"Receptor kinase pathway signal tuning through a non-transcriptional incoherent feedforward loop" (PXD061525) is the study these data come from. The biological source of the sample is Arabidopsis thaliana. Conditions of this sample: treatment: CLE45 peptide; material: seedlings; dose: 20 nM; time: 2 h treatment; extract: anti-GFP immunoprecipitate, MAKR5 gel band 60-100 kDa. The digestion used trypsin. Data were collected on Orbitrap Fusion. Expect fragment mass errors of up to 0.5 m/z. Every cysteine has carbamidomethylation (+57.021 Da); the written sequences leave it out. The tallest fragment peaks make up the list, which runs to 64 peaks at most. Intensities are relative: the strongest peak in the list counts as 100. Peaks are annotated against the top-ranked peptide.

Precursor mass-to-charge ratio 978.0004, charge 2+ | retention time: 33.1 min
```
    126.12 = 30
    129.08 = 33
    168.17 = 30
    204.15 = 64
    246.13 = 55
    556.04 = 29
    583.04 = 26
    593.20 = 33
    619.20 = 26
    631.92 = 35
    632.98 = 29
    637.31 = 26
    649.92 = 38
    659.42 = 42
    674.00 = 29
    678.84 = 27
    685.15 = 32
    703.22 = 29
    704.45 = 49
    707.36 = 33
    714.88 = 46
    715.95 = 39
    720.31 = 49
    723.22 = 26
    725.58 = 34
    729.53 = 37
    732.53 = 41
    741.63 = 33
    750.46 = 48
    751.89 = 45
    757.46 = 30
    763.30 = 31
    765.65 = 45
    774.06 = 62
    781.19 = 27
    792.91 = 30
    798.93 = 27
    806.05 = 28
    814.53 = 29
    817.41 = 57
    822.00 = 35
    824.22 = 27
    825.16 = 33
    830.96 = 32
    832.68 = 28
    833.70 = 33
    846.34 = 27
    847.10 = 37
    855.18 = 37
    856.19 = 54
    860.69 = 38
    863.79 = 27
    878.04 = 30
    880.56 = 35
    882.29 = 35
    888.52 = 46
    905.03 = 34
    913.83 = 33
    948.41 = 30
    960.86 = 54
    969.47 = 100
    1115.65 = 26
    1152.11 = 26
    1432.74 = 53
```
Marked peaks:
246.13: y2+ +VK
798.93: y14++
913.83: y16++ +TE
659.42: b6+
129.08: y1-H2O+
Sequence: ETEDIAKEDHLLSIDVK, highly likely, 90%
PTMs: none | Formula: C84H139N21O32 | Calculated mass: 1953.9895 Da | Precursor error: -1.7 ppm | Observed mass: 1953.986 Da | Stretches of unproven order: T2-E3, D4-A6, K7-D15, V16-K17